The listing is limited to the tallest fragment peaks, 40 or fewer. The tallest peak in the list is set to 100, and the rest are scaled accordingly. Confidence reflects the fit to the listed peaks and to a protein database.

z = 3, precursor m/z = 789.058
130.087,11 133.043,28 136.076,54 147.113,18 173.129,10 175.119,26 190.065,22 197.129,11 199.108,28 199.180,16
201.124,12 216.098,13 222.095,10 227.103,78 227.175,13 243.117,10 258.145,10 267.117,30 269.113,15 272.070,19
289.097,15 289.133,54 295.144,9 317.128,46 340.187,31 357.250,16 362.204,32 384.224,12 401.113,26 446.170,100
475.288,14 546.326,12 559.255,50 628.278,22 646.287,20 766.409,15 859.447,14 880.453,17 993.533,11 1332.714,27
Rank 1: [Carbamidomethyl]-C[Carbamidomethyl]VEISC[Carbamidomethyl]QVPEILNGYAISQK (moderate)
Observed mass: 2364.152 Da
Explained peaks:
130.087,11[y1-NH3] 133.043,28[imm(C(cam))] 136.076,54[imm(Y)] 147.113,18[y1] 173.129,10[int. IS-CO] 175.119,26[?] 190.065,22[a1] 197.129,11[int. VP] 199.108,28[int. PE-CO] 199.180,16[int. IL-CO]
201.124,12[int. IS] 216.098,13[int. SQ] 222.095,10[?] 227.103,78[int. PE] 227.175,13[int. IL] 243.117,10[?] 258.145,10[y2-NH3] 267.117,30[?] 269.113,15[?] 272.070,19[?]
289.097,15[int. C[Carbamidomethyl]Q] 289.133,54[a2] 295.144,9[?] 317.128,46[b2] 340.187,31[int. PEI] 357.250,16[?] 362.204,32[y3] 384.224,12[?] 401.113,26[?] 446.170,100[b3]
475.288,14[y4] 546.326,12[y5] 559.255,50[b4] 628.278,22[b5-H2O] 646.287,20[b5] 766.409,15[y7] 859.447,14[?] 880.453,17[y8] 993.533,11[y9] 1332.714,27[y12]

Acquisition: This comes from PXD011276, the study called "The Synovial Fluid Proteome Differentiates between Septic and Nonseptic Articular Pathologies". Sample species: Equus caballus. Digested with trypsin. Spectra were acquired on Q Exactive.